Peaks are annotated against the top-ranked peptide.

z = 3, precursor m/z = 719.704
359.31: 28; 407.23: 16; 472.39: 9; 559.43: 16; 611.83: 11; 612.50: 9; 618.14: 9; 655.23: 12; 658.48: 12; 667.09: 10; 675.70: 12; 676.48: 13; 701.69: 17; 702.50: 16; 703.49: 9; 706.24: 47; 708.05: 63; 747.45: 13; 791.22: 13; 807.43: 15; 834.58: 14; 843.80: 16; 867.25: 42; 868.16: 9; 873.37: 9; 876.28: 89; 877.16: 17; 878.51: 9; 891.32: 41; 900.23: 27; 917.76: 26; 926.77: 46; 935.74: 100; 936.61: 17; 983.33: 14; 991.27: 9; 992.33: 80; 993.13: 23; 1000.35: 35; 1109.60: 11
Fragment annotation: 359.31 -> y3, 472.39 -> y4, 559.43 -> y5, 807.43 -> y7, 878.51 -> y8, 876.28 -> y18²⁺, 926.77 -> y19²⁺, 1000.35 -> y20²⁺, 407.23 -> b4, 676.48 -> b7, 747.45 -> b8, 1109.60 -> b12, 611.83 -> b13²⁺, 843.80 -> b18²⁺, 900.23 -> b19²⁺, 992.33 -> b21²⁺, 867.25 -> y18-H2O²⁺, 667.09 -> b15-H2O²⁺, 834.58 -> b18-H2O²⁺, 891.32 -> b19-H2O²⁺, 983.33 -> b21-H2O²⁺, 706.24 -> y14²⁺ or y6, 935.74 -> b20²⁺ or y9
Candidate: SAFTPTAATGGFLGATM(ox)SLAIR
Estimated probability: 99%
Calculated mass: 2156.0936 Da
Cleavages seen: 13 of 21
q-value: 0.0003
Measured neutral mass: 2156.090 Da

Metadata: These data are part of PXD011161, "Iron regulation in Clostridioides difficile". Biological source: Clostridioides difficile 050-P50-2011. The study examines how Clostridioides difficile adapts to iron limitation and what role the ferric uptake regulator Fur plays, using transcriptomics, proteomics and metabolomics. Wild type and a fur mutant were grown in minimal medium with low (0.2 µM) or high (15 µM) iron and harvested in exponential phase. Protease: trypsin. Tandem mass spectra were obtained on LTQ Orbitrap Elite by means of CID fragmentation. Expect fragment mass errors of up to 0.5 m/z.